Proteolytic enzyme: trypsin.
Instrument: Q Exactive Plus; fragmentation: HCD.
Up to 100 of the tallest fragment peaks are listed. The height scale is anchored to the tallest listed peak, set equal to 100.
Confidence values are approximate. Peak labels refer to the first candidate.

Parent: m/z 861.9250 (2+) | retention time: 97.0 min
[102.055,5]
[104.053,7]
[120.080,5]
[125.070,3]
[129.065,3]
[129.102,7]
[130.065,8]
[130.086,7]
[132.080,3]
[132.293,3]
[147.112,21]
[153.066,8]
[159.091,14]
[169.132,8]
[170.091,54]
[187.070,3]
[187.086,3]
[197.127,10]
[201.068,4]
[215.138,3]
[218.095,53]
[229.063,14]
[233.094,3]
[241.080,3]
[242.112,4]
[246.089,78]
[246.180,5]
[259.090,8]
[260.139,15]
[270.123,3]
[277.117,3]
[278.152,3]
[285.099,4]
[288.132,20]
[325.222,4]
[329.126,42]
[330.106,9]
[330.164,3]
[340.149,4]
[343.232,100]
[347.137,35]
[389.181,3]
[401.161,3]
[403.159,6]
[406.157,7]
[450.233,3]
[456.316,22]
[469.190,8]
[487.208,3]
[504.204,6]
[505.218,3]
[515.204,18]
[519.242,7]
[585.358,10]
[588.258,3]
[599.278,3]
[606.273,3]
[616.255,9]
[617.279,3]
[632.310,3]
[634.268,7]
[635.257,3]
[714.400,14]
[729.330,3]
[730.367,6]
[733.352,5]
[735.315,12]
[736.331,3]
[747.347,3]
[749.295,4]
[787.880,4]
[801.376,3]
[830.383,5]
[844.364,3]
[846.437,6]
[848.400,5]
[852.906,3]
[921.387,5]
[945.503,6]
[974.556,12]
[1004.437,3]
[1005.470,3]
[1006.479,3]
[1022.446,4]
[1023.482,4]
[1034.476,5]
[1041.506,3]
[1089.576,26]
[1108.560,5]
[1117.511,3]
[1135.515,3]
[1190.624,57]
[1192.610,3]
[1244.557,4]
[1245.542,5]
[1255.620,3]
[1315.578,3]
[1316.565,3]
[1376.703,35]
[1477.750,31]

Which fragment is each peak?
- y1, 147.112
- y2, 246.180
- y3, 343.232
- y4, 456.316
- y5, 585.358
- y6, 714.400
- y8, 974.556
- y9, 1089.576
- y10, 1190.624
- y11, 1376.703
- y12, 1477.750
- b2, 246.089
- b3, 347.137
- b5, 634.268
- b6, 749.295
- y1-H2O, 129.102
- y1-NH3, 130.086
- y3-H2O, 325.222
- y12-H2O++, 730.367
- b2-NH3, 229.063
- b3-H2O, 329.126
- b3-NH3, 330.106
- b4-H2O, 515.204
- b5-H2O, 616.255
- b7-H2O, 844.364
- a2, 218.095
- internal PV-CO, 169.132
- internal PV, 197.127
- internal MT, 233.094
- internal EE-H2O, 241.080
- internal EE, 259.090
- internal TW-CO, 260.139
- internal TW-H2O, 270.123
- internal FE, 277.117
- internal TW, 288.132
- internal TDI, 330.164
- internal TWT, 389.181
- internal WTD, 403.159
- internal FEE, 406.157
- internal TWTD, 504.204
- internal IFEE, 519.242
- E immonium, 102.055
- M immonium, 104.053
- F immonium, 120.080
- W immonium, 159.091

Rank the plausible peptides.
{"NMTWTDIFEEIPVK": "99%"}